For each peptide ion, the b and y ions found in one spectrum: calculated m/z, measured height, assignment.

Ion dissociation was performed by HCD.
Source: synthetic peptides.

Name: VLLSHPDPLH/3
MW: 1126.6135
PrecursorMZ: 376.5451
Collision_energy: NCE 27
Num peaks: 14
156.077 94 y1+
213.160 17 b2+
269.161 6 y2+
289.650 9 y5++
358.180 48 y6++
366.214 59 y3+
401.696 31 y7++
458.238 67 y8++
481.241 9 y4+
514.780 50 y9++
578.293 100 y5+
715.352 7 y6+
762.414 2 b7+
802.384 15 y7+

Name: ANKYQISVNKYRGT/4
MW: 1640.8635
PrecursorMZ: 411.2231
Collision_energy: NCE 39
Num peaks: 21
120.066 3 y1+
186.087 7 b2+
239.126 2 b4++
312.677 7 y5++
314.182 4 b3+
333.188 27 y3+
369.698 26 y6++
419.233 6 y7++
462.749 18 y8++
477.246 13 b4+
496.251 100 y4+
519.291 5 y9++
524.283 3 y13+++
605.304 4 b5+
624.346 49 y5+
738.389 90 y6+
805.420 1 b7+
837.458 17 y7+
924.490 34 y8+
1037.574 12 y9+
1165.632 3 y10+

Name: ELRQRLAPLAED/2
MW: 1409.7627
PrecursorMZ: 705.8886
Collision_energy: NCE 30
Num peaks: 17
263.087 3 y2+
334.124 4 y3+
399.235 6 b3+
434.262 6 b7++
482.788 1 b8++
527.294 3 b4+
539.330 7 b9++
544.261 22 y5+
574.849 14 b10++
584.825 5 y10++
615.298 4 y6+
639.370 62 b11++
641.367 100 y11++
683.395 5 b5+
867.516 4 b7+
884.484 1 y8+
1012.542 4 y9+

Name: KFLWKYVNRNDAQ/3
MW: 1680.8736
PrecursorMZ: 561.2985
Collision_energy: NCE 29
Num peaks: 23
147.076 94 y1+
218.114 15 y2+
276.171 8 b2+
389.255 8 b3+
433.750 4 b6++
490.233 4 y8++
554.281 23 y9++
575.334 15 b4+
603.284 6 y5+
618.356 4 b9++
647.320 29 y10++
675.378 4 b10++
703.429 10 b5+
703.862 56 y11++
717.327 37 y6+
732.891 37 b11++
768.410 73 b12++
777.397 100 y12++
816.396 35 y7+
866.492 2 b6+
979.459 37 y8+
1107.554 10 y9+
1293.633 4 y10+

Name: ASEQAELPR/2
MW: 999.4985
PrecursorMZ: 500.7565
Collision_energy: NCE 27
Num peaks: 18
159.076 18 b2+
175.119 5 y1+
272.172 55 y2+
288.119 4 b3+
293.171 2 y5++
357.201 8 y6++
385.256 41 y3+
416.178 10 b4+
421.722 5 y7++
465.238 4 y8++
487.215 6 b5+
514.298 52 y4+
585.336 100 y5+
616.257 3 b6+
713.394 63 y6+
729.341 2 b7+
842.437 27 y7+
929.469 5 y8+